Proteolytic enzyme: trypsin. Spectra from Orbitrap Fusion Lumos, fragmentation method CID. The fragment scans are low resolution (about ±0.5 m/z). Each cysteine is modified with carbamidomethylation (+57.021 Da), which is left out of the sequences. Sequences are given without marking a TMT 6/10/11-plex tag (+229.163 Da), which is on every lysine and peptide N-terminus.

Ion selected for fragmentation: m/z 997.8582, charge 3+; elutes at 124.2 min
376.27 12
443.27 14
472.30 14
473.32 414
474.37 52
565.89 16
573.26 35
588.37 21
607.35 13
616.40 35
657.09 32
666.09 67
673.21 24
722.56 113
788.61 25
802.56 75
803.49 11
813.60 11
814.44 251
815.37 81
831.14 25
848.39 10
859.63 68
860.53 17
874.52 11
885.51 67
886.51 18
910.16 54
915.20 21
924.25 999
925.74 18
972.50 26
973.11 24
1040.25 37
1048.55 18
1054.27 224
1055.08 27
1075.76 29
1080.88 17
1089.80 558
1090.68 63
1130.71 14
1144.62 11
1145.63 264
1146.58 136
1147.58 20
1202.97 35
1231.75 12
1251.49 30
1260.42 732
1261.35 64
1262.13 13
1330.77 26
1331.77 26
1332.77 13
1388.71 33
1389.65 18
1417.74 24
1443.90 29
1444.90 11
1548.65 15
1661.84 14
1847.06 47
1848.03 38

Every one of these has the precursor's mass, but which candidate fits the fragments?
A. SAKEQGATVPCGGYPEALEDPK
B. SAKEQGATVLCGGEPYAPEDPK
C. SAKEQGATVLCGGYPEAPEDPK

B - SAKEQGATVLCGGEPYAPEDPK. Series b and y, matched ions: 14 for A, 32 for B and 26 for C.

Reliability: 99%
What each peak is:
  924.25 b14(2+)
  1260.42 b20(2+)
  1089.80 b17(2+)
  473.32 y2
  1145.63 y8
  814.44 y5
  1054.27 b16(2+)
  1146.58 y8 13C
  722.56 b10(2+)
  815.37 y5 13C
  802.56 b11(2+)
  859.63 b13(2+)
  885.51 y6
  666.09 b9(2+)
  474.37 y2 13C
  1847.06 b14
  1848.03 b14 13C
  616.40 b8(2+)
  573.26 y8(2+)
  1388.71 y11
  1443.90 b10
  972.50 b15(2+)
  1331.77 y10
  1330.77 b9
  831.14 b12(2+)
  588.37 y3
  915.20 b14-18(2+)
  1389.65 y11 13C
  1048.55 y7
  886.51 y6 13C
  1130.71 b7
  1661.84 y13
  1332.77 y10 13C
  1231.75 b8
  376.27 y1
  874.52 b4
  1444.90 b10 13C